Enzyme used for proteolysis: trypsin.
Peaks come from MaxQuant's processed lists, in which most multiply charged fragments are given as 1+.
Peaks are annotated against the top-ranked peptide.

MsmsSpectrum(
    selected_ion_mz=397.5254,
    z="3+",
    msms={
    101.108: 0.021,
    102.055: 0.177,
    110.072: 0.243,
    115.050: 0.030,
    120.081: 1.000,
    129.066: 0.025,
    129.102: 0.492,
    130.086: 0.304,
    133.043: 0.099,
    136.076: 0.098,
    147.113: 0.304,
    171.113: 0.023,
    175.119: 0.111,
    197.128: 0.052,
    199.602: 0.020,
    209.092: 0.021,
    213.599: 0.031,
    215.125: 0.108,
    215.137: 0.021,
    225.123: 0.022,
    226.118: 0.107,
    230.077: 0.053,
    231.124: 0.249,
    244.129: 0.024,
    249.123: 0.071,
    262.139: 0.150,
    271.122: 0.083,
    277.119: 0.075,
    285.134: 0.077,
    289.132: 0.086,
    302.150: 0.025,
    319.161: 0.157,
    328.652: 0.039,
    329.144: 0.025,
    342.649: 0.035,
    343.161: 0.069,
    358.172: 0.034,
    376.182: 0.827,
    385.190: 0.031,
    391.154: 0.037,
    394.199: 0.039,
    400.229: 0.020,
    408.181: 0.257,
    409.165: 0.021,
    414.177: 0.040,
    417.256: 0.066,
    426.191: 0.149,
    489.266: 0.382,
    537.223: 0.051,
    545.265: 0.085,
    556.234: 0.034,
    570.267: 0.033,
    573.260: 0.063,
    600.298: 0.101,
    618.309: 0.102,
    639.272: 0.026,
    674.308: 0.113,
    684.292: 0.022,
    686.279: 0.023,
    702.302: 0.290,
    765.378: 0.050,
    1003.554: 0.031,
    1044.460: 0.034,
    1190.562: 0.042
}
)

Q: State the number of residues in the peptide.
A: It contains 10 residues.

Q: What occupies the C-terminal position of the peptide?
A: K, that is, lysine.

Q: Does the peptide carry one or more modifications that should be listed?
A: The answer is yes: carbamidomethylation on C1.

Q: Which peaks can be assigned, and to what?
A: 147.11 = y1 | 262.14 = y2 | 319.16 = y3 | 376.18 = y4 | 489.27 = y5 | 618.31 = y6 | 765.38 = y7 | 289.13 = b2 | 426.19 = b3 | 213.60 = b3^2 | 573.26 = b4 | 702.30 = b5 | 1044.46 = b9 | 129.10 = y1-H2O | 130.09 = y1-NH3 | 244.13 = y2-H2O | 358.17 = y4-H2O | 600.30 = y6-H2O | 271.12 = b2-H2O | 408.18 = b3-H2O | 409.17 = b3-NH3 | 556.23 = b4-NH3 | 684.29 = b5-H2O | 342.65 = b5-H2O^2 | 133.04 = a1 | 545.27 = a4 | 674.31 = a5 | 1190.56 = p | 115.05 = int. GG | 171.11 = int. IG | 230.08 = int. GGD | 249.12 = int. FE-CO | 277.12 = int. FE | 285.13 = int. HF | 343.16 = int. IGGD | 414.18 = int. HFE | 101.11 = immonium K | 102.06 = immonium E | 110.07 = immonium H | 120.08 = immonium F

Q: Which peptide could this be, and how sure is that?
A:
1. C[Carbamidomethyl]KHFEIGGDK (prob. 99%)